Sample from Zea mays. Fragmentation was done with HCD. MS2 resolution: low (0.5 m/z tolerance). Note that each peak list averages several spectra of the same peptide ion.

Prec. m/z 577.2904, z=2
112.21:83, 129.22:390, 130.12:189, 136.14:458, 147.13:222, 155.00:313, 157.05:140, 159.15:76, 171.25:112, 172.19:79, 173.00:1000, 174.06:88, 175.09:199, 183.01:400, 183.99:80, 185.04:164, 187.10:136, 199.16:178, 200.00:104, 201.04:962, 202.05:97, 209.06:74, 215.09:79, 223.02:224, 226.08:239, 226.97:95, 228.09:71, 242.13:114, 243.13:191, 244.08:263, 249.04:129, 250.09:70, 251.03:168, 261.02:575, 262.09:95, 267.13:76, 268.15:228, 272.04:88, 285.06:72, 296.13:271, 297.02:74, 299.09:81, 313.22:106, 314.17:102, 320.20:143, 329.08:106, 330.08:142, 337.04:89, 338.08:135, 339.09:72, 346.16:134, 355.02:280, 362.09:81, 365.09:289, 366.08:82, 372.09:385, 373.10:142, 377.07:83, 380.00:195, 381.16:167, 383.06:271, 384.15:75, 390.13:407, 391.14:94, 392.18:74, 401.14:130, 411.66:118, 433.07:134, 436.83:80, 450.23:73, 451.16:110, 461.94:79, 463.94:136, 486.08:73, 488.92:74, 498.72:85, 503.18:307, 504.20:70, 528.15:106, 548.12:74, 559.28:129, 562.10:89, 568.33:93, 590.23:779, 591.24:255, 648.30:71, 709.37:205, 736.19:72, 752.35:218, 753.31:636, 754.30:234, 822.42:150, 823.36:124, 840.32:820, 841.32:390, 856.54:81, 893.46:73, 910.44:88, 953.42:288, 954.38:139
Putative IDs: {"EALSYSIENK": "99%"}
Theoretical neutral mass: 1152.5663 Da
Matched intensity: 50%
Annotation: 147.13 y1 | 261.02 y2 | 390.13 y3 | 503.18 y4 | 590.23 y5 | 753.31 y6 | 840.32 y7 | 953.42 y8 | 201.04 b2 | 401.14 b4 | 893.46 b8 | 244.08 y2-17 | 372.09 y3-18 | 183.01 b2-18 | 296.13 b3-18 | 383.06 b4-18 | 173.00 a2 | 568.33 parent-18^2 | 136.14 imm. Y | 391.14 y3 13C | 504.20 y4 13C | 591.24 y5 13C | 754.30 y6 13C | 841.32 y7 13C | 954.38 y8 13C